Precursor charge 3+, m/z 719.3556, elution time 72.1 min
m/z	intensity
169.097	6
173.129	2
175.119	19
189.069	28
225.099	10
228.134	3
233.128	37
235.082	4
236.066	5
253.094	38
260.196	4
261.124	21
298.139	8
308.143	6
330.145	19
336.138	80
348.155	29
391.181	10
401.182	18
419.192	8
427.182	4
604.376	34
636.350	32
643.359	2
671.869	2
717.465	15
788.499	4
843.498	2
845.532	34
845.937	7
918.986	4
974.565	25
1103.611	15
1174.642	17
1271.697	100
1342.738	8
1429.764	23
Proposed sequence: MGFMPYSAPAEEGAISTLKR
Assignment confidence: 99%
Modified residues: none | Monoisotopic mass: 2155.0442 Da | Error: +0.4 ppm | Intensity explained: 79% | Bonds covered: 12 of 19 | Protein match: Probable elongation factor 1-gamma 1 (At1g09640, O04487) | Location: 117-136 | Order not fixed by the main ion series: M1-G2, M4-Y6, E12-G13, S16-K19
Fragment assignments:
* 169.097 = int AP
* 175.119 = y1
* 189.069 = b2
* 233.128 = int PY-CO
* 261.124 = int PY
* 298.139 = int PAE
* 308.143 = a3
* 330.145 = int PYS-H2O
* 336.138 = b3
* 348.155 = int PYS
* 419.192 = int PYSA
* 427.182 = int PAEE
* 604.376 = y5
* 636.350 = y12²⁺
* 671.869 = y13²⁺
* 717.465 = y6
* 788.499 = y7
* 974.565 = y9
* 1103.611 = y10
* 1174.642 = y11
* 1271.697 = y12
* 1342.738 = y13
* 1429.764 = y14

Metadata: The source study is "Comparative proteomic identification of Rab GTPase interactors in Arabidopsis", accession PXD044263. Species of origin: Arabidopsis thaliana. Sample details: strain: Col-0; material: roots; treatment: naphthyl acetic acid; dose: 5 µM; time: 3 days after treatment (17 days growth); medium: 0.3x Murashige and Skoog, 1% sucrose, liquid; extract: anti-GFP co-immunoprecipitation of crosslinked microsomes. Proteins were subjected to digestion with trypsin. These spectra were measured on Q Exactive.